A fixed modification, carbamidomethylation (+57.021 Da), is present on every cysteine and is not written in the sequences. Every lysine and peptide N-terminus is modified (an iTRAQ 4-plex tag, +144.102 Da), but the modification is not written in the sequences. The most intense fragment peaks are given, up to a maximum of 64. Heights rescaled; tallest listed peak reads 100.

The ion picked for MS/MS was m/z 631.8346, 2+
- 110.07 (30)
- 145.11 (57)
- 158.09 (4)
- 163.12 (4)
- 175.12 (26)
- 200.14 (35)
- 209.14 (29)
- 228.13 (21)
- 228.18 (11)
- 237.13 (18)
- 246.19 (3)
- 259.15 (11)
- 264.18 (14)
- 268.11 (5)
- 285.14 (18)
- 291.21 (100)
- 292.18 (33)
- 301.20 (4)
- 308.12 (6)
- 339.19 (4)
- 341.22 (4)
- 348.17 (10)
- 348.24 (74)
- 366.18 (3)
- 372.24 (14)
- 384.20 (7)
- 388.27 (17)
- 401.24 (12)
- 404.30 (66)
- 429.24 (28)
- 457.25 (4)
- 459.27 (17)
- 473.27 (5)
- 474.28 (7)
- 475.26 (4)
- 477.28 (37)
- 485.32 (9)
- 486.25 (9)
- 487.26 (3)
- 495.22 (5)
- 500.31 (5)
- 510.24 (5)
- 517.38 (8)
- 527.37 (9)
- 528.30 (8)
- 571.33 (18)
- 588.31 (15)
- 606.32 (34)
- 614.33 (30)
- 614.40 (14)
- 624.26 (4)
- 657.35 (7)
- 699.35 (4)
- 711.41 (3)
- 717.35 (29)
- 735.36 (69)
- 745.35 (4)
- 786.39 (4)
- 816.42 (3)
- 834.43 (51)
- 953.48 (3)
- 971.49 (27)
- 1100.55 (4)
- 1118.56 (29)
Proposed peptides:
#1 FHVEEEGK 99%
Mods: only the fixed ones | Molecular formula: C51[13C]6H87N13[15N]2O17 | Share of listed intensity explained: 63% | Backbone bonds with an ion: 7 of 7 | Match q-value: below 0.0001
Peaks accounted for:
| m/z | ion |
|---|---|
| 291.21 | y1 +K |
| 348.24 | y2 +G |
| 477.28 | y3 +E |
| 606.32 | y4 +E |
| 735.36 | y5 +E |
| 834.43 | y6 +V |
| 971.49 | y7 +H |
| 486.25 | y7++ |
| 292.18 | b1 +F |
| 429.24 | b2 +H |
| 528.30 | b3 +V |
| 657.35 | b4 +E |
| 786.39 | b5 +E |
| 459.27 | y3-H2O |
| 588.31 | y4-H2O |
| 717.35 | y5-H2O |
| 816.42 | y6-H2O |
| 953.48 | y7-H2O |
| 264.18 | a1 |
| 401.24 | a2 |
| 500.31 | a3 |
| 209.14 | HV-CO internal |
| 237.13 | HV internal |
| 348.17 | HVE-H2O internal |
| 366.18 | HVE internal |
| 495.22 | HVEE internal |
| 110.07 | immonium H |
| 145.11 | whole tag |

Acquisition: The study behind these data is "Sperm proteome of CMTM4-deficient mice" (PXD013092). Taxonomy: Mus musculus. Sample details: material: sperm; itraq mix: Cmtm4 knockout and wild type. The proteins had been digested by trypsin. Instrument of acquisition: Q Exactive.